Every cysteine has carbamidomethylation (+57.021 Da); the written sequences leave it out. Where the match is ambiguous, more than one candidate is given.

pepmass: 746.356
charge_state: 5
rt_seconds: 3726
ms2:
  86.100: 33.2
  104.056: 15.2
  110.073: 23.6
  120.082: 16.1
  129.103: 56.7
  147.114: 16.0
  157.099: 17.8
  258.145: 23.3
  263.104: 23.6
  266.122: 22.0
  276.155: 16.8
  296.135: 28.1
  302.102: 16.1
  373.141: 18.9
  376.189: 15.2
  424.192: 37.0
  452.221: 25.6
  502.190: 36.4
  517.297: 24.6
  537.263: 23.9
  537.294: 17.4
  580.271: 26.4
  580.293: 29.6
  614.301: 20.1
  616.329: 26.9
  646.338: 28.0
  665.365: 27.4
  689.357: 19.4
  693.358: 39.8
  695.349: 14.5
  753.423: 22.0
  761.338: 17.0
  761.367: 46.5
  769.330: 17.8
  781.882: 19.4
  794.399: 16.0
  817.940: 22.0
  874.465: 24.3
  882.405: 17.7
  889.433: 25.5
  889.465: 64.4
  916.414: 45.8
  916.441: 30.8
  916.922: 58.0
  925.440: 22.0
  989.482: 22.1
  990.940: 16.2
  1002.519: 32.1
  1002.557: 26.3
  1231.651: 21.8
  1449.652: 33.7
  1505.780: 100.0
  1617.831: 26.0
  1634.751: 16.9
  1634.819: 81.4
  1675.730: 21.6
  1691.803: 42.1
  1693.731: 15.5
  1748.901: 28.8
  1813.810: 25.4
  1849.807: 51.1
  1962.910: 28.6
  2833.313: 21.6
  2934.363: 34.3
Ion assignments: 104.056 -> Imm-M | 110.073 -> Imm-H | 120.082 -> Imm-F | 129.103 -> a2 | 147.114 -> y1 | 157.099 -> b2 | 258.145 -> y2-H2O | 263.104 -> internal-FD | 266.122 -> internal-HQ | 276.155 -> y2 | 296.135 -> internal-SAH | 376.189 -> internal-FDL | 424.192 -> internal-SAHQ | 452.221 -> b5 | 517.297 -> y5 | 580.293 -> b6 | 646.338 -> y6 | 689.357 -> y12++ | 693.358 -> b7 | 761.367 -> y7 | 781.882 -> b15++ | 874.465 -> y16++ | 889.465 -> y8 | 916.414 -> b18-H2O++ | 916.922 -> b18-NH3++ | 925.440 -> b18++ | 990.940 -> b19++ | 1002.557 -> y9 | 1449.652 -> b14 | 1505.780 -> y14 | 1617.831 -> y15-NH3 | 1634.751 -> b31++ | 1634.819 -> y15 | 1691.803 -> b16 | 1962.910 -> b19-H2O | 2833.313 -> y26 | 2934.363 -> y27
Best match: GVSAHQITTGEACHLEASMIEGAFDLLKDEGALEK (99%)
Mods: only the fixed ones; Theoretical neutral mass: 3726.7869 Da; Intensity explained: 65%; Protein match: Hydrogenase/urease maturation factor HypB (hypB, O25560); Position in protein: 94-128; Taxon: Helicobacter pylori; Observed mass: 3726.744 Da

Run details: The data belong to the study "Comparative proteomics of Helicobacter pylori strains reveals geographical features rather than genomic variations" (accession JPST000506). Recorded for this sample: organism: Helicobacter pylori. Digestion: trypsin.